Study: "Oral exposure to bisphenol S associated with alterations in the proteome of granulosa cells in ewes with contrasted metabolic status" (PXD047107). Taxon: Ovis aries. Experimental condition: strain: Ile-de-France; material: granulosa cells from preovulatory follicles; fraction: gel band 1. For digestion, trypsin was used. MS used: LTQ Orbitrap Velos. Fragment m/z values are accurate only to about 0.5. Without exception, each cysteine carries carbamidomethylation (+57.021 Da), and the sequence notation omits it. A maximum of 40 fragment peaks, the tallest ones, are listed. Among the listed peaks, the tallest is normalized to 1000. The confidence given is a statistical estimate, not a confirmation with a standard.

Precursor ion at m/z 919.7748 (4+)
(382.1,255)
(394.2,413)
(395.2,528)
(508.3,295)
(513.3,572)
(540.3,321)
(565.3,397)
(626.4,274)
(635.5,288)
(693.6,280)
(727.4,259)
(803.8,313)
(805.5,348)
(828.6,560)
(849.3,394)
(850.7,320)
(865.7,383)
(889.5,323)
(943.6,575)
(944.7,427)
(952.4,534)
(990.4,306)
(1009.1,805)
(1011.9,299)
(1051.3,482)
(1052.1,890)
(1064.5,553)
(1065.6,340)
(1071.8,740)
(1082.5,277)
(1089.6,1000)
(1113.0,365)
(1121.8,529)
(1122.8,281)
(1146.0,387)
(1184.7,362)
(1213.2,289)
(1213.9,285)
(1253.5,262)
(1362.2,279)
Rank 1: QLAVLGAGLMGAGIAQVSVDKGLQTILKDTTLPALGR
Confidence: high, 90%
Mods: none
Molecular formula: C162H283N45O49S
Intensity explained: 49%
Backbone bonds with an ion: 15 of 36
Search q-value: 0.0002
Protein match: Trifunctional enzyme subunit alpha, mitochondrial (HADHA, B6UV59)
Location: 363-399
Organism: Ovis aries
Stretches of unproven order: Q1-L2, A3-L5, G6-M10, G13-I14, A15-Q16, V17-K21, G22-I26, P33-R37
Annotation:
(382.1,255) = none
(394.2,413) = none
(395.2,528) = none
(508.3,295) = b5-NH3
(513.3,572) = y5
(540.3,321) = none
(565.3,397) = none
(626.4,274) = y6
(635.5,288) = b7-H2O
(693.6,280) = b8-NH3
(727.4,259) = y7
(803.8,313) = none
(805.5,348) = b9-H2O
(828.6,560) = y8
(849.3,394) = y16 2+
(850.7,320) = none
(865.7,383) = y25 3+
(889.5,323) = y26 3+
(943.6,575) = y9
(944.7,427) = y9 M+1
(952.4,534) = none
(990.4,306) = none
(1009.1,805) = none
(1011.9,299) = none
(1051.3,482) = y32 3+
(1052.1,890) = none
(1064.5,553) = none
(1065.6,340) = none
(1071.8,740) = y10
(1082.5,277) = b12
(1089.6,1000) = none
(1113.0,365) = y21 2+
(1121.8,529) = none
(1122.8,281) = none
(1146.0,387) = y35 3+
(1184.7,362) = y11
(1213.2,289) = y23 2+
(1213.9,285) = none
(1253.5,262) = none
(1362.2,279) = y27 2+